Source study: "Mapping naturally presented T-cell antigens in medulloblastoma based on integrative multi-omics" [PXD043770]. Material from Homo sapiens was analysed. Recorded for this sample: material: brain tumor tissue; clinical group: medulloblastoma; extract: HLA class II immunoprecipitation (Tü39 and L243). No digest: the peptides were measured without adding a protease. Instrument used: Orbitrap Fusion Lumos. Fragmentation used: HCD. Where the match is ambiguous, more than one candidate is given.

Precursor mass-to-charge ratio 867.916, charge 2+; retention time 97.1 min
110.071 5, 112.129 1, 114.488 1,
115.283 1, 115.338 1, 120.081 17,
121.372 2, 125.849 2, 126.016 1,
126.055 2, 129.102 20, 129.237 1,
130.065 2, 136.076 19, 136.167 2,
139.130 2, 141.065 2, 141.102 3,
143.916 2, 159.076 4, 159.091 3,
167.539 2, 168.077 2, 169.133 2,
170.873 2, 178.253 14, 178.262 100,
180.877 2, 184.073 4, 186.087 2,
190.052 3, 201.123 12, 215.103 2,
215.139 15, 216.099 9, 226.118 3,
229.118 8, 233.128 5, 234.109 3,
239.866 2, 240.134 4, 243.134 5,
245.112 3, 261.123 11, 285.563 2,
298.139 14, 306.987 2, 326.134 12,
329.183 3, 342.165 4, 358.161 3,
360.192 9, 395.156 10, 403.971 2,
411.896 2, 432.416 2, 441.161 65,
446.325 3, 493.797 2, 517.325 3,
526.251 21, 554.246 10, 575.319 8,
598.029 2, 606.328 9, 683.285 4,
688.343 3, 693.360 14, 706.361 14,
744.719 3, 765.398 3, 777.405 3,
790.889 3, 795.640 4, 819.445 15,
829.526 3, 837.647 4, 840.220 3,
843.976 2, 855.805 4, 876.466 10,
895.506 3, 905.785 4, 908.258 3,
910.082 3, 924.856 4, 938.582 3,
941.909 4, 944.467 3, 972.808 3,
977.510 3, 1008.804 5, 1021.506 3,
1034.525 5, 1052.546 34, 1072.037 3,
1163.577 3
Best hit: (-17.03)-QDVDIEPYVSKMLGTG
Assignment confidence: 90%
Mods: cyclisation to pyroglutamate on the N-terminus; Formula: C76H119N17O27S; Matched intensity: 39%; Cleavages seen: 7 of 15; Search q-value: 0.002; Observed mass: 1733.817 Da; Residues whose order the peaks leave open: Q1-V3, P7-V9, K11-L13, G14-G16
Annotation: Imm-Y = 136.076, y2-H2O = 159.076, y3-H2O = 216.099, y3 = 234.109, a3 = 298.139, b3 = 326.134, y4-H2O = 329.183, int(DIE) = 358.161, int(PYV) = 360.192, b4 = 441.161, a5 = 526.251, b5 = 554.246, int(PYVSK) = 575.319, y6 = 606.328, b6 = 683.285, y7 = 693.360, int(PYVSKM) = 706.361, y10-H2O = 1034.525, y10 = 1052.546, y11-H2O = 1163.577